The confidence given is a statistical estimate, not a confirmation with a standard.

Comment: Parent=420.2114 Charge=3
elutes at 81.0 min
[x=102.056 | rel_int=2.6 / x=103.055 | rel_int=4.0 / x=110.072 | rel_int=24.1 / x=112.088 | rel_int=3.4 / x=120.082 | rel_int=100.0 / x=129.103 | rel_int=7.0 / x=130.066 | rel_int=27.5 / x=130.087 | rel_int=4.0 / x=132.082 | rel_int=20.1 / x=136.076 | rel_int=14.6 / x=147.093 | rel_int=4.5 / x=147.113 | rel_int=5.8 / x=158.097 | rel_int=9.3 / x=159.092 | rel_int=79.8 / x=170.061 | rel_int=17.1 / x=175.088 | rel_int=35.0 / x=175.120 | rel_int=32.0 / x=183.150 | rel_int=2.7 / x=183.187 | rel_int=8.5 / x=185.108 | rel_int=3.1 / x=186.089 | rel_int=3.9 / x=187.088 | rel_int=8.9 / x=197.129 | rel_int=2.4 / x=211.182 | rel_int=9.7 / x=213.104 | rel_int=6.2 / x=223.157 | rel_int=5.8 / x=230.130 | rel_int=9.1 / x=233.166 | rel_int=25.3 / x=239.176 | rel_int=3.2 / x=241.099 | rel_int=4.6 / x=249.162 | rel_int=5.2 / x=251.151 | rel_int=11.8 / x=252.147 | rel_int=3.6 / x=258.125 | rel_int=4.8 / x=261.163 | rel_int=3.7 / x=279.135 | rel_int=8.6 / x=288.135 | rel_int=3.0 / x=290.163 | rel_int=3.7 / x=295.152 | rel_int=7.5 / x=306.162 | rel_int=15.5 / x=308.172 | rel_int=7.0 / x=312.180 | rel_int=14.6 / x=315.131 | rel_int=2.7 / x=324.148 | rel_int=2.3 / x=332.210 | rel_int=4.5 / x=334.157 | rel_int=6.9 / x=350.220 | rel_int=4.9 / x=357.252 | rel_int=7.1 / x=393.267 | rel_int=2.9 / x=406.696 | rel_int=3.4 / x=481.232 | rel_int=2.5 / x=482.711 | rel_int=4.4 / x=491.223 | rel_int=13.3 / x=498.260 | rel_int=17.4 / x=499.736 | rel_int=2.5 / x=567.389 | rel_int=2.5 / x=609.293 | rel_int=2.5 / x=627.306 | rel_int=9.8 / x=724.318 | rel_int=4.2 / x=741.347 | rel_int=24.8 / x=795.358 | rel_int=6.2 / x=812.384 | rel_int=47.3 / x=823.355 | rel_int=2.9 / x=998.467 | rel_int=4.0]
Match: IFWANEWHR
Certainty: very strong, 99%
Mods: none
Precursor mass error: +6.4 ppm
Bonds covered: 7 of 8
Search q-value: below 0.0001
Protein match: Large ribosomal subunit protein mL67 (MHR1, Q5A2A2)
Location: 173-181
Taxon: Candida albicans
Residues whose order the peaks leave open: I1-F2
Interpreted peaks:
imm. E 102.056
imm. H 110.072
imm. R-NH3 112.088
imm. F 120.082
imm. W 159.092
y1+ 175.120
internal-AN 186.089
internal-WA-CO 230.130
a2+ 233.166
internal-WA 258.125
b2+ 261.163
y2-NH3+ 295.152
internal-FW-CO 306.162
y2+ 312.180
internal-ANE 315.131
internal-WH 324.148
internal-FW 334.157
y6++ 406.696
y3-NH3+ 481.232
y7-NH3++ 491.223
y3+ 498.260
y7++ 499.736
y4-H2O+ 609.293
y4+ 627.306
y5-NH3+ 724.318
y5+ 741.347
y6-NH3+ 795.358
y6+ 812.384
y7+ 998.467

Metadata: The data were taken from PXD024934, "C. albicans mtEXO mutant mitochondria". The origin of the sample is Candida albicans. The sample: material: isolated mitochondria; extract: FASP trypsin digest. For digestion, trypsin was used. Note that the data were acquired on LTQ Orbitrap Elite with HCD fragmentation.